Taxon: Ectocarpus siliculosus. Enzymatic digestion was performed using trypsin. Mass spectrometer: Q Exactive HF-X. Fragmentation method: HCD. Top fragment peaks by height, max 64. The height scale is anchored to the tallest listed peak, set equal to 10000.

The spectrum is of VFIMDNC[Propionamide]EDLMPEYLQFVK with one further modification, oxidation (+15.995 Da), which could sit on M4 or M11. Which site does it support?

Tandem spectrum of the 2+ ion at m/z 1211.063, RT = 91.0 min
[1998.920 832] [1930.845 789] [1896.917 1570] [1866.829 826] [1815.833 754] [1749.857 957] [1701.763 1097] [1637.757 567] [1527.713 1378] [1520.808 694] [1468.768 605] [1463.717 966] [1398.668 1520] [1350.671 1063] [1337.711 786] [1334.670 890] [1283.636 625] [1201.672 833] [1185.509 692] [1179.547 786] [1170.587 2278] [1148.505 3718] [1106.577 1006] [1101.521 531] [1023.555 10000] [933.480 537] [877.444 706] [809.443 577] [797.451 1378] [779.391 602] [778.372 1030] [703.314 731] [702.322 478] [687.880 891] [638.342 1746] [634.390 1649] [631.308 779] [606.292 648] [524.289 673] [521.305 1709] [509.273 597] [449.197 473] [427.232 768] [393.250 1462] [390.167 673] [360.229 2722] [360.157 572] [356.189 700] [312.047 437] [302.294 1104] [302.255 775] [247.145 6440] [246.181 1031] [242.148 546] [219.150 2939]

M11 carries the modification: VFIMDNC[Propionamide]EDLM[Oxidation]PEYLQFVK. The evidence from y9 at 1170.587, y12 at 1527.713 and y13 at 1701.763 fits M11 and not M4.

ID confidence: fairly confident, 90%
Matched peaks: 219.15 is a2, 242.15 is int LQ, 246.18 is y2, 247.15 is b2, 360.16 is int IMD, 360.23 is b3, 390.17 is int PEY, 393.25 is y3, 521.31 is y4, 606.29 is b5, 631.31 is int PEYLQ, 634.39 is y5, 702.32 is b6-H2O, 703.31 is b6-NH3, 778.37 is int PEYLQF, 797.45 is y6, 1023.56 is y8, 1170.59 is y9, 1527.71 is y12, 1701.76 is y13, 1815.83 is y14, 1930.85 is y15